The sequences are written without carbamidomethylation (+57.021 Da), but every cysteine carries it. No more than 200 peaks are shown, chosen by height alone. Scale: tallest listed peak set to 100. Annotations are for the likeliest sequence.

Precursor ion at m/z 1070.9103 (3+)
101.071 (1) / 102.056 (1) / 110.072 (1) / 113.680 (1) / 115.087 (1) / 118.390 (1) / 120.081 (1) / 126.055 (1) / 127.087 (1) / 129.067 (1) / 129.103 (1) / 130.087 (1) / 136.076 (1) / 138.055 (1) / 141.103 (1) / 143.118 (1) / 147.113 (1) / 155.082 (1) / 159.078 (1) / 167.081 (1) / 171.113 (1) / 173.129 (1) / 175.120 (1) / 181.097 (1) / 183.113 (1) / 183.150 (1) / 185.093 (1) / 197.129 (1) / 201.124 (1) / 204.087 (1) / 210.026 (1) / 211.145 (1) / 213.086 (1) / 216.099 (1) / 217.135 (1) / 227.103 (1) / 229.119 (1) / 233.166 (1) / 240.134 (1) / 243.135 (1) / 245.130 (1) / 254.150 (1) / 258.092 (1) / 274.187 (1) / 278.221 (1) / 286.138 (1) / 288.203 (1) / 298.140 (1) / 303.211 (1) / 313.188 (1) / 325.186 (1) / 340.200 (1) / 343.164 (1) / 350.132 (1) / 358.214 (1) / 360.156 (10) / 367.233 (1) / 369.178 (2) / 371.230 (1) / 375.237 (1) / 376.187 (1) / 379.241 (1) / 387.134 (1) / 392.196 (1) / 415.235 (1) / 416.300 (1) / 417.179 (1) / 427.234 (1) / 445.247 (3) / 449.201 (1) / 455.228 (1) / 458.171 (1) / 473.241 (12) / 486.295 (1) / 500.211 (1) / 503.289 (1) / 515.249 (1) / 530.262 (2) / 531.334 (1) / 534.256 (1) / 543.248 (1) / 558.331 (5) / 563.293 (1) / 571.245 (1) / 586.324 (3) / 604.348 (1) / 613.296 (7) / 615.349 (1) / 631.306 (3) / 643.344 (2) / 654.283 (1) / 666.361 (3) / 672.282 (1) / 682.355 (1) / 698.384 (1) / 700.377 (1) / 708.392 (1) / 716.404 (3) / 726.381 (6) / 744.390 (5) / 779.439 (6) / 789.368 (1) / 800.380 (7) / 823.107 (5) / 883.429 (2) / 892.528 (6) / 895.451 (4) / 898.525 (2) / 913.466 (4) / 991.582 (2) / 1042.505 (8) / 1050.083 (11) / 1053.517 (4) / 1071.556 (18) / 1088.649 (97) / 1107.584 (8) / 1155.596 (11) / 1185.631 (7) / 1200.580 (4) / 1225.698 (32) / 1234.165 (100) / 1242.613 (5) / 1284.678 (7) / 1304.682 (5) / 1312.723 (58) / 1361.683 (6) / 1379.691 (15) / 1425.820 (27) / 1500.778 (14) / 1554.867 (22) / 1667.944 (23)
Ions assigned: [(175.120, "y1 +R"), (274.187, "y2 +V"), (375.237, "y3 +T"), (503.289, "y4 +Q"), (666.361, "y5 +Y"), (779.439, "y6 +L"), (892.528, "y7 +I"), (991.582, "y8 +V"), (1088.649, "y9 +P"), (1225.698, "y10 +H"), (1312.723, "y11 +S"), (1425.820, "y12 +I"), (1554.867, "y13 +E"), (1667.944, "y14 +L"), (898.525, "y15^2 +K"), (1050.083, "y18^2 +SSE"), (1107.584, "y19^2 +D"), (1185.631, "y21^2 +GV"), (1234.165, "y22^2 +P"), (1284.678, "y23^2 +T"), (1500.778, "y27^2"), (211.145, "b2 +LP"), (358.214, "b3 +F"), (473.241, "b4 +D"), (586.324, "b5 +L"), (643.344, "b6 +G"), (744.390, "b7 +T"), (604.348, "y10-H2O^2"), (1304.682, "y24-NH3^2"), (340.200, "b3-H2O"), (455.228, "b4-H2O"), (726.381, "b7-H2O"), (1053.517, "b20-NH3^2"), (183.150, "a2"), (445.247, "a4"), (558.331, "a5"), (615.349, "a6"), (127.087, "internal PG-CO"), (143.118, "internal LG-CO"), (155.082, "internal PG"), (159.078, "internal GT"), (171.113, "internal LG"), (173.129, "internal IS-CO"), (183.113, "internal IS-H2O"), (197.129, "internal PV"), (201.124, "internal IS"), (217.135, "internal PF-CO"), (229.119, "internal DL"), (243.135, "internal LE"), (245.130, "internal PF"), (254.150, "internal PGV"), (286.138, "internal DLG"), (360.156, "internal PFD"), (369.178, "internal PGVD"), (371.230, "internal EKL"), (376.187, "internal FDL"), (530.262, "internal PFDLG"), (631.306, "internal PFDLGT"), (101.071, "immonium Q"), (102.056, "immonium E"), (110.072, "immonium H"), (120.081, "immonium F"), (136.076, "immonium Y")]
Possible sequences: {"LPFDLGTPGVDSSEKLEISHPVILYQTVR": 0.99}
Modified residues: none; Formula: C146H232N36O45; Error: +3.7 ppm; Backbone bonds with an ion: 24 of 28; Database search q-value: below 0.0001; Measured neutral mass: 3209.709 Da; Order taken from the database: L1-P2, G9-V10, S12-E14

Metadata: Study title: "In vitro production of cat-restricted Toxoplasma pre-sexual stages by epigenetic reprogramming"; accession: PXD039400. The study covers Homo sapiens and Toxoplasma gondii RH. Sample details: strain: RH AP2XII-1 mAID / AP2XI-2 mAID; material: infected human foreskin fibroblast cells; genotype: AP2XII-1 and AP2XI-2 conditional double knockdown (auxin-inducible degron); treatment: indole-3-acetic acid (AP2 depletion); time: 48 h; medium: DMEM with 10% fetal bovine serum. Proteins were digested with trypsin. The instrument was Q Exactive HF.